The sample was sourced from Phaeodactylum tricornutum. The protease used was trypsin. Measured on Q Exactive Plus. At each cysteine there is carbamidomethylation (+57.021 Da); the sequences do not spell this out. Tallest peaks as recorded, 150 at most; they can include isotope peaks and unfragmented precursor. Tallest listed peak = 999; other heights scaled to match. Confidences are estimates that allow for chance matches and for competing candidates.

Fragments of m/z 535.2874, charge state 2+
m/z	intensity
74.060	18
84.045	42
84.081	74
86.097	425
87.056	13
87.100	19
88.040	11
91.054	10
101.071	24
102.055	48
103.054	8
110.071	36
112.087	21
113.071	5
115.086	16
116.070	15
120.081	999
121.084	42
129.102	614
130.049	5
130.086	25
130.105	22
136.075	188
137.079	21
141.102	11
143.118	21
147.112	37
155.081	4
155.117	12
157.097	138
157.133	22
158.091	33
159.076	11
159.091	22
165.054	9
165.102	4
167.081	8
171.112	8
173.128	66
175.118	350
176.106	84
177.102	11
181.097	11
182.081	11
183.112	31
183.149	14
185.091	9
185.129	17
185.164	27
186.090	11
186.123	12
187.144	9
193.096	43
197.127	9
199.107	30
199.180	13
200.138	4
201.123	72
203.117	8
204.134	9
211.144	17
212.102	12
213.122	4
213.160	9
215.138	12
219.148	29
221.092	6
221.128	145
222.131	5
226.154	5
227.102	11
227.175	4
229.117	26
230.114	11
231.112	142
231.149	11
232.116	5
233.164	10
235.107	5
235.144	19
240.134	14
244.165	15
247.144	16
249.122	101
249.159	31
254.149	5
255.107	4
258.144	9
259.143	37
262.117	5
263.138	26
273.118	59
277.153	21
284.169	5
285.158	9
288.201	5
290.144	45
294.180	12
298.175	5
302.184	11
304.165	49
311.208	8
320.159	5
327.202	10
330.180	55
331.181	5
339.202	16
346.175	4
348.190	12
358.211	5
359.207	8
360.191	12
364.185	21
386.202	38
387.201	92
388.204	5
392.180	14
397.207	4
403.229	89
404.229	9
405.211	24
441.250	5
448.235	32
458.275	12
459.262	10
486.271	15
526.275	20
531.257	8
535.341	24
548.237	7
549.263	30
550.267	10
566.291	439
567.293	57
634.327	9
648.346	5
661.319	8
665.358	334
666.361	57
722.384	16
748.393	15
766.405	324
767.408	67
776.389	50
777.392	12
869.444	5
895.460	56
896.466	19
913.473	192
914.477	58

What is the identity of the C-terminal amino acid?
Residue: arginine (R).

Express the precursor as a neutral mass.
1068.560 Da, from (m/z − 1.00728) × 2.

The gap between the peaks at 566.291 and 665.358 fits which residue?
Observed 99.067, residue mass 99.068, matched to valine (V).

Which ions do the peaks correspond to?
* 175.118 = y1
* 290.144 = y2
* 403.229 = y3
* 566.291 = y4
* 665.358 = y5
* 766.405 = y6
* 913.473 = y7
* 157.097 = b2
* 304.165 = b3
* 405.211 = b4
* 895.460 = b8
* 158.091 = y1-NH3
* 273.118 = y2-NH3
* 386.202 = y3-NH3
* 549.263 = y4-NH3
* 748.393 = y6-H2O
* 448.235 = y7-H2O^2+
* 387.201 = b4-H2O
* 486.271 = b5-H2O
* 129.102 = a2
* 526.275 = p-H2O^2+
* 173.128 = internal-TV-CO
* 183.112 = internal-TV-H2O
* 201.123 = internal-TV
* 219.148 = internal-VF-CO
* 221.128 = internal-FT-CO
* 229.117 = internal-LD
* 231.112 = internal-FT-H2O
* 235.144 = internal-VY-CO
* 247.144 = internal-VF
* 249.122 = internal-FT
* 249.159 = internal-YL-CO
* 263.138 = internal-VY
* 277.153 = internal-YL
* 330.180 = internal-VFT-H2O
* 346.175 = internal-TVY-H2O
* 348.190 = internal-VFT
* 364.185 = internal-TVY
* 392.180 = internal-YLD
* 74.060 = Imm-T
* 86.097 = Imm-L/I
* 88.040 = Imm-D
* 112.087 = Imm-R-NH3
* 120.081 = Imm-F
* 136.075 = Imm-Y
* 87.100 = Imm-L/I M+1
* 121.084 = Imm-F M+1
* 130.105 = a2 M+1
* 137.079 = Imm-Y M+1
* 222.131 = internal-FT-CO M+1
* 232.116 = internal-FT-H2O M+1
* 331.181 = internal-VFT-H2O M+1
* 388.204 = b4-H2O M+1
* 404.229 = y3 M+1
* 550.267 = y4-NH3 M+1
* 567.293 = y4 M+1
* 666.361 = y5 M+1
* 767.408 = y6 M+1
* 896.466 = b8 M+1
* 914.477 = y7 M+1

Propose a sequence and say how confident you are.
GVFTVYLDR
Probability: 99%

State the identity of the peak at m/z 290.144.
Ion: y2. m/z: 290.144. Corresponds to the last 2 residues (DR), charge 1+.

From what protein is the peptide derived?
C2 domain-containing protein (PTTT1_LOCUS33088, A0A8J9X5Q9), residues 2 to 10.